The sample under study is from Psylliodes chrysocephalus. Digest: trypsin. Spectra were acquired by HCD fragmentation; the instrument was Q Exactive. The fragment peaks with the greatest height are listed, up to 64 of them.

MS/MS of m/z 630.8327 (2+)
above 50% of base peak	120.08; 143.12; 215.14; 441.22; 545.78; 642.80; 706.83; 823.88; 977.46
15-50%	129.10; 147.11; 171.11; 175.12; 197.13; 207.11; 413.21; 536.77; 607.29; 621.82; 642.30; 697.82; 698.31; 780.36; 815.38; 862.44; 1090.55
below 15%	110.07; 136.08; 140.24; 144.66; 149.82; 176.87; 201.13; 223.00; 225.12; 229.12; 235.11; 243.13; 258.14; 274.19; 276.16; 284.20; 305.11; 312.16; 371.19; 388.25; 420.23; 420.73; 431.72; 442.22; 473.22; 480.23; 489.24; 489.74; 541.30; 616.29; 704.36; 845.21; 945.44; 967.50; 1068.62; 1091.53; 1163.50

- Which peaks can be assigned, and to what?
  y(1) at 147.11; y(2) at 276.16; y(3) at 413.21; y(4) at 541.30; y(7) at 862.44; y(7)²⁺ at 431.72; y(8) at 977.46; y(8)²⁺ at 489.24; y(9) at 1090.55; y(9)²⁺ at 545.78; b(2) at 171.11; b(3) at 284.20; y(1)-H2O at 129.10; y(2)-H2O at 258.14; y(8)-H2O²⁺ at 480.23; y(9)-H2O²⁺ at 536.77; b(9)-H2O at 967.50; a(2) at 143.12; p-H2O²⁺ at 621.82; imm. H at 110.07; imm. Y at 136.08; y(8)²⁺ iso1 at 489.74

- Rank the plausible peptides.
  1. GLIDGTYKHEK (very high, 99%)

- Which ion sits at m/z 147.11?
  mz=147.11; ion=y(1); description=the last residue (K), charge 1+

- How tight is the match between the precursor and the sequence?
  The deviation from the calculated m/z of 630.8328 is -0.1 ppm.

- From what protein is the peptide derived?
  Uncharacterized protein (PSYICH_LOCUS3426, A0A9P0G9R7), residues 2 to 12.

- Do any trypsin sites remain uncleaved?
  1, after K8.